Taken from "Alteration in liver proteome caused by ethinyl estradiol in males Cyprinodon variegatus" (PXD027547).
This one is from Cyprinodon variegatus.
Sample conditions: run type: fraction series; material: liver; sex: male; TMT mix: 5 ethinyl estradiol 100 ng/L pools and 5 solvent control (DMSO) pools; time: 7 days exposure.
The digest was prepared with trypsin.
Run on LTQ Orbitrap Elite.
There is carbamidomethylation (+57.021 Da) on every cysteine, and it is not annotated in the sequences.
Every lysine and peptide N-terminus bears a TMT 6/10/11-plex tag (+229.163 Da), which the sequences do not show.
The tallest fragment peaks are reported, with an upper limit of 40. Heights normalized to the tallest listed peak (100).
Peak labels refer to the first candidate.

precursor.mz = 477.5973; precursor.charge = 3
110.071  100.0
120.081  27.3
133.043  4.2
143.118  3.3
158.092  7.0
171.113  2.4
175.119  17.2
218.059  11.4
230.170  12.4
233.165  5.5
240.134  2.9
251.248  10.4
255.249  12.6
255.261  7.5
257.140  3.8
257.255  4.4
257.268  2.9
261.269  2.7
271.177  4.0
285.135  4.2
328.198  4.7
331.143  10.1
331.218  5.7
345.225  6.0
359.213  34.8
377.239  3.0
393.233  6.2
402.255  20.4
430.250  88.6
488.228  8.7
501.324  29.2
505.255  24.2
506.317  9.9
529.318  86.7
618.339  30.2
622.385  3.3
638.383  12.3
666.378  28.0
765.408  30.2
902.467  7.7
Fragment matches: {"175.12": "y1", "345.23": "y3", "505.26": "y4", "618.34": "y5", "765.41": "y6", "902.47": "y7", "359.21": "b1", "430.25": "b2", "529.32": "b3", "666.38": "b4", "158.09": "y1-NH3", "271.18": "y2-NH3", "328.20": "y3-NH3", "488.23": "y4-NH3", "331.22": "a1", "402.26": "a2", "501.32": "a3", "638.38": "a4", "143.12": "internal-AV-CO", "171.11": "internal-AV", "218.06": "internal-CG", "257.14": "internal-HF-CO", "285.14": "internal-HF", "331.14": "internal-LCG", "110.07": "Imm-H", "120.08": "Imm-F", "133.04": "Imm-C(cam)", "230.17": "whole tag"}
Match: EAVHFLCGLR (near certain)
Theoretical neutral mass: 1429.7703 Da | Precursor error: -0.2 ppm | Explained intensity: 90% | Backbone bonds with an ion: 8 of 9 | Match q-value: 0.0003